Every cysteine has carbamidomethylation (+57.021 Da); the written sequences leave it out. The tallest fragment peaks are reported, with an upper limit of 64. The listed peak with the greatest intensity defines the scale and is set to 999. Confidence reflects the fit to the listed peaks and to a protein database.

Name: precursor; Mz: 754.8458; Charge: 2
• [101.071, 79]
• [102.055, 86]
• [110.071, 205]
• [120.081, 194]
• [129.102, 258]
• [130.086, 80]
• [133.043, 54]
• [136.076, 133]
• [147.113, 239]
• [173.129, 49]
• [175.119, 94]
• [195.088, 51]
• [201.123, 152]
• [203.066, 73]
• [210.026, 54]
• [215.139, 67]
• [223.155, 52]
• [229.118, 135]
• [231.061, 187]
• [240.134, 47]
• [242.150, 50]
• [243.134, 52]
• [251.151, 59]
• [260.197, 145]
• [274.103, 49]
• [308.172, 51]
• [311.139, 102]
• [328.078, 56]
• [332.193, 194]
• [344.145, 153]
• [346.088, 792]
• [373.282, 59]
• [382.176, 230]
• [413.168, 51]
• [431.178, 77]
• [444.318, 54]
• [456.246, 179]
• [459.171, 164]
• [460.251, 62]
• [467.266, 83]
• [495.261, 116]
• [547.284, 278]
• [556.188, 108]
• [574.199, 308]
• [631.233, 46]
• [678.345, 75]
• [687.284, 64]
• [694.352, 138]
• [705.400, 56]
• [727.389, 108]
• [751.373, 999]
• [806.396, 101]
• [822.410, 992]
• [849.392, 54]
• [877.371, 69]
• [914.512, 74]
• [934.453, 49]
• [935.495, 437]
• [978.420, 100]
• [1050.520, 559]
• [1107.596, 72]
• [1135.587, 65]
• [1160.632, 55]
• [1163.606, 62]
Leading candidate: DDDLDLAGFSQGQK
Chance of being right: 0.99
Chemical formula: C63H97N17O26 | Calculated monoisotopic mass: 1507.6791 Da | Share of listed intensity explained: 69% | Bond coverage: 11 of 13 | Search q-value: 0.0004 | Precursor neutral mass: 1507.677 Da
Peaks accounted for:
  101.071 immonium Q
  120.081 immonium F
  129.102 y(1)-H2O
  130.086 y(1)-NH3
  147.113 y(1)
  201.123 internal DL-CO
  203.066 a(2)
  229.118 internal DL
  231.061 b(2)
  242.150 internal LAG
  328.078 b(3)-H2O
  332.193 y(3)
  344.145 internal DDL
  346.088 b(3)
  431.178 a(4)
  459.171 b(4)
  460.251 y(4)
  547.284 y(5)
  556.188 b(5)-H2O
  574.199 b(5)
  687.284 b(6)
  694.352 y(6)
  751.373 y(7)
  822.410 y(8)
  935.495 y(9)
  1050.520 y(10)
  1163.606 y(11)

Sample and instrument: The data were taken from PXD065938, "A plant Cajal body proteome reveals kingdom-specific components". This sample is of Nicotiana benthamiana origin. Experimental condition: material: leaf nuclear fractions and isolated Cajal bodies; extract: fluorescence-activated sorted nuclei and particles, crosslink reversed; method: label-free, Orbitrap Exploris 480, top20 HCD; pooled peak list. Enzyme: trypsin. The software merged each recognised isotope cluster into one peak at charge 1.